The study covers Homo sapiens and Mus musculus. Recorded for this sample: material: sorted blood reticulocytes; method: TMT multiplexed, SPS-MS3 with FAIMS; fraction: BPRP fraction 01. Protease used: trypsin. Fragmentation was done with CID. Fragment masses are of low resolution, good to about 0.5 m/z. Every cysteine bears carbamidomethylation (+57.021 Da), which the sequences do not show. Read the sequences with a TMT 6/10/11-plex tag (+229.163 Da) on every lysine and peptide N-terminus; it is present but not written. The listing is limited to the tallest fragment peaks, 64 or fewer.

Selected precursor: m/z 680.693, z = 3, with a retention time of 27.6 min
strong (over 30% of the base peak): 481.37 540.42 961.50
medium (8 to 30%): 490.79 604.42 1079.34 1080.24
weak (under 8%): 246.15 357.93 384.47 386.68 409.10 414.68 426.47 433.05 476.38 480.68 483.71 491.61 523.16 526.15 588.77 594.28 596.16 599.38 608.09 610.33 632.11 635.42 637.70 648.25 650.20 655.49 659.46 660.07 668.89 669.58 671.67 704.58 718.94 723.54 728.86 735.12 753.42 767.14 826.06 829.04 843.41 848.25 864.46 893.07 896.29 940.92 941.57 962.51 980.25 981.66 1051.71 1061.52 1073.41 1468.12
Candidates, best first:
* DGGPDTAHVPPYPMK | 99%
Elemental formula: C86[13C]8H144N20[15N]2O26S; Calculated monoisotopic mass: 2039.0552 Da; Residues the ladder does not order: D1-A7, P11-Y12, P13-K15
Peaks accounted for: 433.05 y5^2, 481.37 y6^2, 490.79 b8^2, 540.42 b9^2, 588.77 b10^2, 599.38 y8^2, 604.42 y3, 718.94 b12^2, 843.41 b7, 864.46 y5, 961.50 y6, 980.25 b8, 1079.34 b9